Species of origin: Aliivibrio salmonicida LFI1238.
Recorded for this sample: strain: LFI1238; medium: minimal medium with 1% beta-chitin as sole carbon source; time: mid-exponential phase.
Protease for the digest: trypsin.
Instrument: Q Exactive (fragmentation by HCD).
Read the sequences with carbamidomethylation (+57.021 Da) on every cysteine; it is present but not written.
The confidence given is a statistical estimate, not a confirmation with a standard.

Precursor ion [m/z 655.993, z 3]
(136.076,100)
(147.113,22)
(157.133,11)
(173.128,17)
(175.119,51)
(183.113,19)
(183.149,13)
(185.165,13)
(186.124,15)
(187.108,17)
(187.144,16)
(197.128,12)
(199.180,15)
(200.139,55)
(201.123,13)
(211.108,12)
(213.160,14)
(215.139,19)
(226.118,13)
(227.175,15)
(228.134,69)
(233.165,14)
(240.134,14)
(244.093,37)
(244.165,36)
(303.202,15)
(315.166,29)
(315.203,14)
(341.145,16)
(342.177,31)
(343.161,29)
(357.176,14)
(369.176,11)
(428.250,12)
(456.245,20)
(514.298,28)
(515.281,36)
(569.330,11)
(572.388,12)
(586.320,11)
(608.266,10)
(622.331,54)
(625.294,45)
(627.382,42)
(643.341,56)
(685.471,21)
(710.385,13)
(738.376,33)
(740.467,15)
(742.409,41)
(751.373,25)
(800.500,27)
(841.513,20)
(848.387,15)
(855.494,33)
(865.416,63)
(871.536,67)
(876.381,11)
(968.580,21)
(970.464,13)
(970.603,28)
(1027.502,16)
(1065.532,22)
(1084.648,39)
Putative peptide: IPQDGNIYSINEGNYIR
Assignment confidence: highly likely
Formula: C86H132N24O29
Calculated monoisotopic mass: 1964.9592 Da
Intensity explained: 31%
From protein: Fructose-1,6-bisphosphatase class 1 (fbp, B6EPV3)
Protein's organism: Aliivibrio salmonicida
Order not fixed by the main ion series: I1-N6, S9-I10, G13-I16
Assigned peaks: 175.119 is y1 +R, 622.331 is y5, 751.373 is y6 +E, 865.416 is y7 +N, 1065.532 is y9 +SI, 625.294 is b6, 738.376 is b7 +I, 848.387 is y7-NH3, 608.266 is b6-NH3, 970.464 is b9-H2O, 183.149 is a2, 710.385 is a7, 315.166 is SIN internal, 341.145 is PQD internal, 357.176 is INE internal, 136.076 is Y immonium
Probably mixed in: GADVLLVGAPDGVK/2 at m/z 655.87, with 147.113 is y1, 244.093 is b3, 303.202 is y3, 343.161 is b4, 456.245 is b5, 515.281 is y5, 569.330 is b6, 586.320 is y6, 643.341 is y7, 742.409 is y8, 855.494 is y9, 968.580 is y10